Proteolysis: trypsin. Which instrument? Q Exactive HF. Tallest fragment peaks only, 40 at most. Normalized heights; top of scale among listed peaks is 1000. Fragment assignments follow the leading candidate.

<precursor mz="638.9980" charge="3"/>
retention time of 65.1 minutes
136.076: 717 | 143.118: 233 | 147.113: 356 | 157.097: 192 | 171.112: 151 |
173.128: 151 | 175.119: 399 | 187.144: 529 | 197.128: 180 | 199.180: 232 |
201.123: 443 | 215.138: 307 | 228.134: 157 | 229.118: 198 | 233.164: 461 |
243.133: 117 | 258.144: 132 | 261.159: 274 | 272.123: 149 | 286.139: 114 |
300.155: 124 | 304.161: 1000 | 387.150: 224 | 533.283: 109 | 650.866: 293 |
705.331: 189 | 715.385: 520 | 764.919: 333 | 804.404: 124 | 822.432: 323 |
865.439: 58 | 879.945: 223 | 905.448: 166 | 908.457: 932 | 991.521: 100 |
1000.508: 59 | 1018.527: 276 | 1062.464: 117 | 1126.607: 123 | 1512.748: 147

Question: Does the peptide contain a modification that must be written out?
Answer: Nope.

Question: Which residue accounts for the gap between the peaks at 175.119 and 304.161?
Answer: Spacing 129.042 -> glutamate (E), residue mass 129.043.

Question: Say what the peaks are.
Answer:
  143.118 internal-AV-CO
  157.097 b2
  171.112 internal-AV
  175.119 y1
  187.144 internal-LT-CO
  197.128 internal-LT-H2O
  201.123 internal-VE-CO
  215.138 internal-LT
  229.118 internal-VE
  272.123 b3
  300.155 internal-VEA
  304.161 y2
  387.150 b4
  650.866 y11^2+
  715.385 y12^2+
  764.919 y13^2+
  822.432 y14^2+
  879.945 y15^2+
  908.457 y16^2+
  1000.508 y8-NH3

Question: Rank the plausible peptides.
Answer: VGDDVEAVILTLDRDER
How sure: very strong, 99%

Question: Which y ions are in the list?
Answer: y1, y2, y11, y12, y13, y14, y15 and y16.

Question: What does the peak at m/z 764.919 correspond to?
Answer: m/z 764.919 = y13^2+; the last 13 residues (VEAVILTLDRDER), charge 2+.